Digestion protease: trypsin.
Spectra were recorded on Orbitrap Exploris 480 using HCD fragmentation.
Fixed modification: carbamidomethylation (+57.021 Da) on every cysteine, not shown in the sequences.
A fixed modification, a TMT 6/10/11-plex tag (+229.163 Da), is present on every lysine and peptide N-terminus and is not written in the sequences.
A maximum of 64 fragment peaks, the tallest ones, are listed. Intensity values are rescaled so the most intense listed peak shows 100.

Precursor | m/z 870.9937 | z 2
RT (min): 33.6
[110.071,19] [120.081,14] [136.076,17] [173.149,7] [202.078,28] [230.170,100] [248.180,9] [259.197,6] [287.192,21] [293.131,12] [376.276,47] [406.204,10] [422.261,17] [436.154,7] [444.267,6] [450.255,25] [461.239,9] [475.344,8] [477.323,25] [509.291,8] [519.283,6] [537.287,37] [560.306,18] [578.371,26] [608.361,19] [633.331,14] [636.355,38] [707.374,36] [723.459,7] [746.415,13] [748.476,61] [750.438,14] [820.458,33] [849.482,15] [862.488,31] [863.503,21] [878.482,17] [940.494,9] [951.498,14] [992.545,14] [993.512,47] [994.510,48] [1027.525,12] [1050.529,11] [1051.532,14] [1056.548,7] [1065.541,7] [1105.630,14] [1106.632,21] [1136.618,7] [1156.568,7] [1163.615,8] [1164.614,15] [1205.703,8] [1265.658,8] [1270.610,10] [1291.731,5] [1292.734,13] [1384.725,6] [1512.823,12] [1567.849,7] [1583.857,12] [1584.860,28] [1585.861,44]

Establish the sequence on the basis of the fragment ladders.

Given a precursor m/z of 870.9937 and a charge of 2+, the neutral mass equals 1739.973 Da.

Here is the y series, read from the C-terminus and starting from water plus a proton (19.018):
y1 376.276: +357.258 = K(+229.16)
y2 477.323: +101.047 = T
y3 578.371: +101.048 = T
y5 748.476: +170.105 = a gap that may be A + V, or G + L/I (this step gives no order)
y6 863.503: +115.027 = maybe D
y7 992.545: +129.042 = E
y8 1105.630: +113.085 = L/I
y10 1291.731: +186.101 = a gap that may be S + V (this step gives no order)
Between the last y ion and the whole peptide (MH+): 449.25 = a gap that may be G + Y, after taking off the terminal +229.16 (this step gives no order)

The b series goes from the N-terminus, and its starting value is a proton (1.007):
b1 287.192: +286.185 = G with the terminal +229.16
b2 450.255: +163.063 = Y
b3 537.287: +87.032 = S
b4 636.355: +99.068 = V
b6 878.482: +242.127 = a gap that may be E + L/I (this step gives no order)
b7 993.512: +115.030 = maybe D
b8 1050.529: +57.017 = G
b9 1163.615: +113.086 = L/I
MH+ minus water minus the last b ion: 559.35 = a stretch of undetermined residues

What the steps support is GYSVLE<115.030>GLTTK; they leave the rest open. Leu and Ile weigh the same, so both are written L.

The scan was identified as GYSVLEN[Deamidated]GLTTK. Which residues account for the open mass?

115.030 Da is N[Deamidated], whose residues add up to 115.027.
Its calculated mass is 1739.971 Da, and the precursor gives 1739.973.

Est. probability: 99%
Peak assignments: immonium Y 136.076, whole tag 230.170, a1 259.197, b1 287.192, y1 376.276, a2 422.261, b2 450.255, y2 477.323, a3 509.291, b3 537.287, y3 578.371, a4 608.361, b4 636.355, y5 748.476, y6 863.503, b6 878.482, y7 992.545, b7 993.512, b7 13C 994.510, b8 1050.529, b8 13C 1051.532, y8 1105.630, b9 1163.615, y10 1291.731